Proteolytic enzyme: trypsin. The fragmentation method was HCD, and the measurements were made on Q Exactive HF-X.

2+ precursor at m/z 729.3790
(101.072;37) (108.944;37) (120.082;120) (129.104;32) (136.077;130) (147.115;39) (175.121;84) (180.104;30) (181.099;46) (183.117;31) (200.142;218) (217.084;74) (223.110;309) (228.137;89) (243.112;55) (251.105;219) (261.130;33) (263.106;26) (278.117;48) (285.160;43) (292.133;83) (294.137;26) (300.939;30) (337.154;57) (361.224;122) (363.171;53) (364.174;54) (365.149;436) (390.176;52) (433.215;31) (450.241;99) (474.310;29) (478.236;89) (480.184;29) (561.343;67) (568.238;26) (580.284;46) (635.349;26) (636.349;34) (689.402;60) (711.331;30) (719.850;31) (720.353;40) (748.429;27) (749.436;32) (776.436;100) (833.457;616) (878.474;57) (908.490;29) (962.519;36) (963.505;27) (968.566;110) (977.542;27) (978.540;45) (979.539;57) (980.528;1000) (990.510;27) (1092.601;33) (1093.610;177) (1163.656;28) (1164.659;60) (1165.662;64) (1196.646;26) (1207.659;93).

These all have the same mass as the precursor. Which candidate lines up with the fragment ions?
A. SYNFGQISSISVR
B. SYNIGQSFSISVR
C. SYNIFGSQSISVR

Answer: C (SYNIFGSQSISVR). The matched b and y ions number 8 for A, 10 for B and 13 for C.

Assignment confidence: firm, 99%
Peak identities: 101.072 (imm. Q); 120.082 (imm. F); 136.077 (imm. Y); 175.121 (y1+); 200.142 (int(NI-CO)); 223.110 (a2+); 228.137 (int(NI)); 251.105 (b2+); 278.117 (int(YN)); 292.133 (int(FGS)); 337.154 (a3+); 361.224 (y3+); 365.149 (b3+); 450.241 (a4+); 474.310 (y4+); 478.236 (b4+); 561.343 (y5+); 689.402 (y6+); 776.436 (y7+); 833.457 (y8+); 962.519 (y9-H2O+); 963.505 (y9-NH3+); 980.528 (y9+); 1093.610 (y10+); 1207.659 (y11+)